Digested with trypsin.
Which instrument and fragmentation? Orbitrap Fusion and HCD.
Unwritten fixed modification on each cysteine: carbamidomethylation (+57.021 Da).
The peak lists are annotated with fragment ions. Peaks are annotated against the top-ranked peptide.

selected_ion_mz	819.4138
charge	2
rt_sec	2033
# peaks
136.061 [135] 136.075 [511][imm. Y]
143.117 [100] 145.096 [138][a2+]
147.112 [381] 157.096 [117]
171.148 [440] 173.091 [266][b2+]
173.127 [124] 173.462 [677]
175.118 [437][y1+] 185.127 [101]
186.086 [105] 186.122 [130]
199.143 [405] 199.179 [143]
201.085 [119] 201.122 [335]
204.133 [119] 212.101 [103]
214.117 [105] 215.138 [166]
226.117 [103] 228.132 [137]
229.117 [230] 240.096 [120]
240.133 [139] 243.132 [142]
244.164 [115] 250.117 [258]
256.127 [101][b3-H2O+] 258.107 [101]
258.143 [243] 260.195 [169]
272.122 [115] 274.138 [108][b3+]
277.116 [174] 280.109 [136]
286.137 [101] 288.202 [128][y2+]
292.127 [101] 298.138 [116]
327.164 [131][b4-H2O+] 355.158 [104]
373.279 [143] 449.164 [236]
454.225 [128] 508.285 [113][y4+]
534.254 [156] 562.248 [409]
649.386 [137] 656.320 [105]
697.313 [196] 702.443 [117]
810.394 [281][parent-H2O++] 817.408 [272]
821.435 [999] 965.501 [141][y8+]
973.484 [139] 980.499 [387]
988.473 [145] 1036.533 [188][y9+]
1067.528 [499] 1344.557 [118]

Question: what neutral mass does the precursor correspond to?
Result 1636.813 Da; calc: (m/z − 1.00728) × 2.

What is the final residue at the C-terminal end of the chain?
Arginine, i.e. R.

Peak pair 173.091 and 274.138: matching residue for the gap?
Gap 101.047: threonine (T), residue mass 101.048.

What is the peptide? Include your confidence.
TATAEQANETIGYIR
Confidence: confident